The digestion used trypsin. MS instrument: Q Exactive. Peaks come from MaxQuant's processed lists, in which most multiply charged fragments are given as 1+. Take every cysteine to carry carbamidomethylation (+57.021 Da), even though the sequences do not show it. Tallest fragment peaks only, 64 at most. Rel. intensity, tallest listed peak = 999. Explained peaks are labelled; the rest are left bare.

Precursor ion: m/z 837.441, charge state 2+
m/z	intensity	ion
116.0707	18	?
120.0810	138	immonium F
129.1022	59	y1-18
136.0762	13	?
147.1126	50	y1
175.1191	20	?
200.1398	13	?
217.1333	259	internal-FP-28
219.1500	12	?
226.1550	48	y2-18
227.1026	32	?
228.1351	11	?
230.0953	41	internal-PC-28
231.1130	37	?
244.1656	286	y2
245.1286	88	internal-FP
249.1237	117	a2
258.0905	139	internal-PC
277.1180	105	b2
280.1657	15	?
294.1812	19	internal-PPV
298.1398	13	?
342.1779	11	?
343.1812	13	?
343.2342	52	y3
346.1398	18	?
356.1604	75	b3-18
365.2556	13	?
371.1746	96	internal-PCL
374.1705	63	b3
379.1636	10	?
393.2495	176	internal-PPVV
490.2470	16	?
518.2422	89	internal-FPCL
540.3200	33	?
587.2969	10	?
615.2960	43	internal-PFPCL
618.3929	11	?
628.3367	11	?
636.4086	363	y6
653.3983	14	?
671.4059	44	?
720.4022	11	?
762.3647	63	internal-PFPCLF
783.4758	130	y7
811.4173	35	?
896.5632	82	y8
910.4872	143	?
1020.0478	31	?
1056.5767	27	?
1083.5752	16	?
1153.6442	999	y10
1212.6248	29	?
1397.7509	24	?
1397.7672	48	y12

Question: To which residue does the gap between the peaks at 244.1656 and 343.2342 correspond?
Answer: That is a gap of 99.0686, so it matches valine (V) (residue mass 99.0684).

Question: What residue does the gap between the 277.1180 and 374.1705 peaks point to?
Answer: A gap of 97.0525 fits proline (P), residue mass 97.0528.

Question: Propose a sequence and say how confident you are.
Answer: EFPFPCLFPPVVPK (0.99)

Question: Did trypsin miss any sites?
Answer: No, none.

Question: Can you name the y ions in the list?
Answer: y1, y2, y3, y6, y7, y8, y10 and y12.